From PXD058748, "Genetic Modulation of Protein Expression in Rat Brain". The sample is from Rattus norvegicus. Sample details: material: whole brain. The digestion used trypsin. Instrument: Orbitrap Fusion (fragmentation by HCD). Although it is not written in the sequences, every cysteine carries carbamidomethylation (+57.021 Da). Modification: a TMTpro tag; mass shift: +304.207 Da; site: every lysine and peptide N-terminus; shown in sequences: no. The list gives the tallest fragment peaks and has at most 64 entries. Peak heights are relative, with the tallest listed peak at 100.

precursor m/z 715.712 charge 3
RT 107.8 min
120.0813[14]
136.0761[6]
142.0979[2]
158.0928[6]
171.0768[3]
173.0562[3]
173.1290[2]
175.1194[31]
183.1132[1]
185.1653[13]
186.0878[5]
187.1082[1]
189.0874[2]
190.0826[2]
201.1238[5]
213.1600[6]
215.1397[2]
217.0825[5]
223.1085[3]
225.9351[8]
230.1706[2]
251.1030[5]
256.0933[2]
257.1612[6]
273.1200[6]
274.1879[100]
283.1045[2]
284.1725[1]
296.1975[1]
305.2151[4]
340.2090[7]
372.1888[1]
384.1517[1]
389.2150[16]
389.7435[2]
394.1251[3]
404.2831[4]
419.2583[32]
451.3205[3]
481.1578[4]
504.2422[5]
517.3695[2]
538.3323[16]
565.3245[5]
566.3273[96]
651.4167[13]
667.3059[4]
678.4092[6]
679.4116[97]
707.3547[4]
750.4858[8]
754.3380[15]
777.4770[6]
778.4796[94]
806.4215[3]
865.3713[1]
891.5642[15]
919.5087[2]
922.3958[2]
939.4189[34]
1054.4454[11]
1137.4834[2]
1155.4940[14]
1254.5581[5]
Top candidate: NFLVIVTDGQSYDDVR
Conf.: 0.99
Modified residues: only the fixed ones; Calculated mass: 2144.1074 Da; Bond coverage: 14 of 15; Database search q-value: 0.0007; Neutral mass: 2144.114 Da
Annotated peaks:
274.19 → y2
679.41 → b3
566.33 → b2
778.48 → b4
939.42 → y8
419.26 → b1
175.12 → y1
389.22 → y3
538.33 → a2
754.34 → y6
891.56 → b5
120.08 → F immonium
1155.49 → y10
651.42 → a3
185.17 → int(LV-CO)
1054.45 → y9
750.49 → a4
257.16 → y2-NH3
213.16 → int(LV)
158.09 → y1-NH3
136.08 → Y immonium
273.12 → int(GQS)
1254.56 → y11
217.08 → int(TD)
201.12 → int(VT)
504.24 → y4
186.09 → int(GQ)
251.10 → int(SY)
305.22 → whole tag
667.31 → y5
481.16 → int(SYDD)
223.11 → int(SY-CO)
394.13 → int(YDD)
173.06 → int(DG)
173.13 → int(VT-CO)
1137.48 → y10-H2O
189.09 → int(TD-CO)
922.40 → y8-NH3
183.11 → int(VT-H2O)
372.19 → y3-NH3
865.37 → y7-NH3